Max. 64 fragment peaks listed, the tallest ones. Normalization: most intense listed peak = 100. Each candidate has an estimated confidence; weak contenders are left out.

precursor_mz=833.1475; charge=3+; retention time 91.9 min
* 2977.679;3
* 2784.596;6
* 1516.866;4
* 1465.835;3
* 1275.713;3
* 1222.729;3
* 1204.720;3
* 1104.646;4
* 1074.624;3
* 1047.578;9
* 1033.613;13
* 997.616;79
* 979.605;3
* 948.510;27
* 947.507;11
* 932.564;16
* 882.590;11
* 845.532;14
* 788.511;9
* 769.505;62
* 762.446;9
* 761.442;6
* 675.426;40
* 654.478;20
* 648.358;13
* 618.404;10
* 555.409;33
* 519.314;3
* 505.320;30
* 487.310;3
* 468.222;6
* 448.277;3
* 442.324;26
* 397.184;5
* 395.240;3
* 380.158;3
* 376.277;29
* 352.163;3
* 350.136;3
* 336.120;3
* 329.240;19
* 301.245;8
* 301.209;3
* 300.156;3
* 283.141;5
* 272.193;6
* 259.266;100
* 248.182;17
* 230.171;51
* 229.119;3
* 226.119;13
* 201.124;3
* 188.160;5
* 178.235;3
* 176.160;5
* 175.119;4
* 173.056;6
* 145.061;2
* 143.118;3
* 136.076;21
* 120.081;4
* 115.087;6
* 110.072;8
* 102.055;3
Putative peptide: (+229.16)-VLLVDIDPQGNATSGLGIEK(+229.16) 99%
Molecular formula: C105[13C]8H191N25[15N]2O35 | Monoisotopic mass: 2496.4205 Da | Precursor error: +0.1 ppm | Explained intensity: 64% | Source protein: Sporulation initiation inhibitor protein Soj (soj, P37522) | Organism: Bacillus subtilis | Order not shown by the fragments: P8-Q9, G10-N11
Ions assigned:
mz,ion
376.277,y1
505.320,y2
618.404,y3
675.426,y4
788.511,y5
845.532,y6
932.564,y7
1033.613,y8
1104.646,y9
1275.713,y11
329.240,b1
442.324,b2
555.409,b3
654.478,b4
769.505,b5
882.590,b6
997.616,b7
1222.729,b9
487.310,y2-H2O
979.605,b7-H2O
1204.720,b9-H2O
301.245,a1
145.061,int(SG)
201.124,int(DI-CO)
226.119,int(PQ)
229.119,int(DI)
283.141,int(PQG)
300.156,int(GIE)
397.184,int(PQGN)
468.222,int(PQGNA)
102.055,imm. E
230.171,cleaved tag

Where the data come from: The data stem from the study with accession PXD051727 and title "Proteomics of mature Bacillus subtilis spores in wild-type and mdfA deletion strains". The origin of the sample is Bacillus subtilis PY79. The protease used was trypsin. Which instrument? Orbitrap Fusion.